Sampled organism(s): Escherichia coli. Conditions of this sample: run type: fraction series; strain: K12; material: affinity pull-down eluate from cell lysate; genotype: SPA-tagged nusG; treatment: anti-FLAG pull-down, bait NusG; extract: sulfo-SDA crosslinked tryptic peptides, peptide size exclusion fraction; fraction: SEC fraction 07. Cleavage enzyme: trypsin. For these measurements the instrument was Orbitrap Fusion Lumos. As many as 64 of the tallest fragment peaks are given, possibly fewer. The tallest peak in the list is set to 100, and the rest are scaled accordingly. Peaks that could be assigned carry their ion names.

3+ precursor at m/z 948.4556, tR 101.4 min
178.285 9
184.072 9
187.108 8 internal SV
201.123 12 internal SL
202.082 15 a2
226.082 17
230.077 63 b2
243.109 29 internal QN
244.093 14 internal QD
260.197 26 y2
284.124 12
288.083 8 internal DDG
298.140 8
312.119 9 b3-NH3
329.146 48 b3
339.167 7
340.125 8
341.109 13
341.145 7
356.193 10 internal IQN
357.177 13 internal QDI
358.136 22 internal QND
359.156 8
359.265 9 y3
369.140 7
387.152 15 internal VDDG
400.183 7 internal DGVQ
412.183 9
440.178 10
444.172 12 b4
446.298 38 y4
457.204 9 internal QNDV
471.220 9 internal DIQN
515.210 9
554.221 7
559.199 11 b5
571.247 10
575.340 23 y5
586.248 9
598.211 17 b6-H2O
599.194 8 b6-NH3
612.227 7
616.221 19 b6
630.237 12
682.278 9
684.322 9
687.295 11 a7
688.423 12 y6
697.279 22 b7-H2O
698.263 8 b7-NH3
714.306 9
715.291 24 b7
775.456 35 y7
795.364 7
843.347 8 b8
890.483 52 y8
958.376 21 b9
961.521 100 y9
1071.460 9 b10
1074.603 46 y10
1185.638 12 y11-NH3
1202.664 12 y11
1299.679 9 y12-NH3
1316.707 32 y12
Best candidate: NDVDDGVQDIQNDVNQLADSLESVLK (near certain)
Modified residues: none; Molecular formula: C117H191N33O49; Monoisotopic mass: 2842.3468 Da; Precursor mass error: -0.7 ppm; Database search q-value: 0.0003; Organism: Escherichia coli; Measured neutral mass: 2842.345 Da